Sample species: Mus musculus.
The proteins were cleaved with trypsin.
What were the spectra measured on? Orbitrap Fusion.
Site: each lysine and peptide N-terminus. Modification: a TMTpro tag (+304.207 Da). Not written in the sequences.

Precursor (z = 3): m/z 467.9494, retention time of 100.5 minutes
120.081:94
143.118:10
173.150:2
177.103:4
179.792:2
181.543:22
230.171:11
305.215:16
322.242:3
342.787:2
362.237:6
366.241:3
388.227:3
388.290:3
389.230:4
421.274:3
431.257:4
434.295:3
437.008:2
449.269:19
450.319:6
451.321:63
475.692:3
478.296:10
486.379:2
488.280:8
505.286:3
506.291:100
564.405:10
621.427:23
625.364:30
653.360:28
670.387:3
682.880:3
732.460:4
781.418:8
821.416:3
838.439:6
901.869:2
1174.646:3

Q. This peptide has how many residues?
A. It contains 8 residues.

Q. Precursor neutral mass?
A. First m/z − 1.00728, then × 3: 1400.826 Da.

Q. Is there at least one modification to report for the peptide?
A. The answer is no.

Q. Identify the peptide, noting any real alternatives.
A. {"GSGFQGLK": 0.99}

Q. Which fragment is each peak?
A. 451.321 -> y1 | 564.405 -> y2 | 621.427 -> y3 | 362.237 -> b1 | 449.269 -> b2 | 506.291 -> b3 | 653.360 -> b4 | 781.418 -> b5 | 838.439 -> b6 | 434.295 -> y1-NH3 | 732.460 -> y4-NH3 | 431.257 -> b2-H2O | 488.280 -> b3-H2O | 821.416 -> b6-NH3 | 421.274 -> a2 | 478.296 -> a3 | 625.364 -> a4 | 120.081 -> immonium F | 305.215 -> intact tag